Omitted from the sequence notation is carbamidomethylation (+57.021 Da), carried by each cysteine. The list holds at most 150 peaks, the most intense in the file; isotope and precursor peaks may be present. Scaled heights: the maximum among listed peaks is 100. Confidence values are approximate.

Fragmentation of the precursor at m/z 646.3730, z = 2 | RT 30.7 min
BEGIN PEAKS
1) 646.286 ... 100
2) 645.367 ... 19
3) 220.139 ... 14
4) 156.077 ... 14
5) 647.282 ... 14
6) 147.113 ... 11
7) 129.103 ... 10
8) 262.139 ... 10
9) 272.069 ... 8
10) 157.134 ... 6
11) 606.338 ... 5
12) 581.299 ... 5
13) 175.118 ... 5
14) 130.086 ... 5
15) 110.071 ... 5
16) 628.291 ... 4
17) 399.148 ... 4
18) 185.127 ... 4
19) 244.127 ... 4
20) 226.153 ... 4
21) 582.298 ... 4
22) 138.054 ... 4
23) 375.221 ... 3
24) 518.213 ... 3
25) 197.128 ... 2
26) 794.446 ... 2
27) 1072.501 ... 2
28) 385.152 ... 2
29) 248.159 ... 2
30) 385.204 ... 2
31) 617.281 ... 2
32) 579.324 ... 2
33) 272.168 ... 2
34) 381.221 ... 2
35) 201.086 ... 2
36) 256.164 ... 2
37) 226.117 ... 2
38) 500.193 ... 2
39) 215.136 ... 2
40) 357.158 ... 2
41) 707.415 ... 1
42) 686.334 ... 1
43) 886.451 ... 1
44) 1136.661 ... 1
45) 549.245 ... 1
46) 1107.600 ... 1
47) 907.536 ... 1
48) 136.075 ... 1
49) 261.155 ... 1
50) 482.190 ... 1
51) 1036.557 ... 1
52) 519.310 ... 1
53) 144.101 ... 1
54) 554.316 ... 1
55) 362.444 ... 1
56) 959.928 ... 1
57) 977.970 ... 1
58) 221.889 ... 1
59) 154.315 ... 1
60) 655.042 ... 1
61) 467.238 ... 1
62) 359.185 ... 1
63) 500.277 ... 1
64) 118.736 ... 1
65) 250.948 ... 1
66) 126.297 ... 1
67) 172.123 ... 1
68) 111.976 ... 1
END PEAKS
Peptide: ALAELSKPTPKH, confident, 99%
PTMs: none; Chemical formula: C58H98N16O17; Calculated monoisotopic mass: 1290.7296 Da; Mass error: +1.4 ppm; Matched intensity: 14%; Residues whose order the peaks leave open: A1-L2, P8-T9, P10-K11
Fragment ions:
y1	156.077
y3	381.221
y5	579.324
y6	707.415
y7	794.446
y8	907.536
y9	1036.557
y10	1107.600
y10^2	554.316
b2	185.127
b3	256.164
b4	385.204
b11	1136.661
a2	157.134
Imm-H	110.071

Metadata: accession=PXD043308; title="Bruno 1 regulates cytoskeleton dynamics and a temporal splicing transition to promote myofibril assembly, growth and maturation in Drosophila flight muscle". The origin of the sample is Drosophila melanogaster. The sample: material: flight muscle. Enzyme: trypsin. Instrument: Q Exactive HF, HCD.